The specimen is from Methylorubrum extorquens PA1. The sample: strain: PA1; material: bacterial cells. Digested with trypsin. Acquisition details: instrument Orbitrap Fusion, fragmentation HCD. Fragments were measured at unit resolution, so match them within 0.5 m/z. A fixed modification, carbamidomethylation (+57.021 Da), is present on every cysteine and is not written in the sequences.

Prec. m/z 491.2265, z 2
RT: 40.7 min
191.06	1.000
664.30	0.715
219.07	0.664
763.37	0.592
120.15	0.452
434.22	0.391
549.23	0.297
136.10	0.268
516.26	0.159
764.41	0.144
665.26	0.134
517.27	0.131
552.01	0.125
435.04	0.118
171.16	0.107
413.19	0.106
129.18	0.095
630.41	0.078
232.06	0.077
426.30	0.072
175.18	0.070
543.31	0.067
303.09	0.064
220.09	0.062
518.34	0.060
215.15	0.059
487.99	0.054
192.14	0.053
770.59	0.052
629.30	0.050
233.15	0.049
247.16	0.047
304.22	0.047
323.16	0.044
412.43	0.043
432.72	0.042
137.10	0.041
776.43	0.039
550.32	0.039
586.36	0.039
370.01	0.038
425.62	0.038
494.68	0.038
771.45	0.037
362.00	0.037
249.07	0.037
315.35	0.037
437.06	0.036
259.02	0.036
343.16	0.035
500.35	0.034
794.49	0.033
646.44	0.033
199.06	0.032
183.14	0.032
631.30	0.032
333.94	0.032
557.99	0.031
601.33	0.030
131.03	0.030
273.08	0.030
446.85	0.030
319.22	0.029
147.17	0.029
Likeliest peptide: AFVDDMAGR (almost certain, 99%)
Modified residues: none
Elemental formula: C41H64N12O14S
Matched intensity: 64%
Backbone bonds with an ion: 7 of 8
Protein match: Methionine--tRNA ligase (metG, A0AAX3WCV8)
Location: 75-83
Measured neutral mass: 980.438 Da
Stretches of unproven order: A1-F2
Fragment ions: y(1) (175.18) | y(2) (232.06) | y(3) (303.09) | y(4) (434.22) | y(5) (549.23) | y(6) (664.30) | y(7) (763.37) | b(2) (219.07) | y(2)-NH3 (215.15) | a(2) (191.06) | Imm-F (120.15) | y(4) isotope (435.04) | y(5) isotope (550.32) | y(6) isotope (665.26) | y(7) isotope (764.41)